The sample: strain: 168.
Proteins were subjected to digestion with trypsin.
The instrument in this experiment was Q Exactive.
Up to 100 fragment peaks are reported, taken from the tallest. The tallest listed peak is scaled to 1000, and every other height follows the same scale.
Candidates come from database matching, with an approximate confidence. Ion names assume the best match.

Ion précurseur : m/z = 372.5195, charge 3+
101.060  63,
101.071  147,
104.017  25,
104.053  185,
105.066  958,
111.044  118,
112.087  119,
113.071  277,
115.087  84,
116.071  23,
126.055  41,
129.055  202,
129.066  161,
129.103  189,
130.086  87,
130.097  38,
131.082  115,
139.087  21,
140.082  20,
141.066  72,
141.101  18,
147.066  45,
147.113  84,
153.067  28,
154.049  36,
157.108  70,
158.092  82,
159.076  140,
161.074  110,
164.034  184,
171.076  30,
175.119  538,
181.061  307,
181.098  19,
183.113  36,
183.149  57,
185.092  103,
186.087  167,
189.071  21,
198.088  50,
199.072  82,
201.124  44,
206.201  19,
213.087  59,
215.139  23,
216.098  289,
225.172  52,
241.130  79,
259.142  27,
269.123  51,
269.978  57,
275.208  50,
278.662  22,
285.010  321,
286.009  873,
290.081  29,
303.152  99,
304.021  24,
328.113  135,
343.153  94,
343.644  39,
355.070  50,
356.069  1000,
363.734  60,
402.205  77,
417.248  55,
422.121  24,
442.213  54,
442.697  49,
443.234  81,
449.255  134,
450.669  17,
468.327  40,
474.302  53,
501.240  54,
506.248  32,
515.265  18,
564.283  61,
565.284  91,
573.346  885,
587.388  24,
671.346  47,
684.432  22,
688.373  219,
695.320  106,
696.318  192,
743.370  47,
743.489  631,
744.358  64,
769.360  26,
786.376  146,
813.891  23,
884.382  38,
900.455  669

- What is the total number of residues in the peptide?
  9 amino acid residues.

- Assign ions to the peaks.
  y1+ +R 175.119
y4+ +IRE 573.346
y5+ +D 688.373
y6++ +D 402.205
y7+ +P 900.455
b2+ +SQ 216.098
y1-H2O+ 157.108
y1-NH3+ 158.092
y3-NH3+ 443.234
y4-NH3++ 278.662
y5-NH3+ 671.346
y6-NH3+ 786.376
y7-NH3++ 442.213
y8-NH3++ 506.248
b2-H2O+ 198.088
b2-NH3+ 199.072
int(PDD) 328.113
Q immonium 101.071
R-NH3 immonium 112.087

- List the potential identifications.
  SQPDDIRER [99%]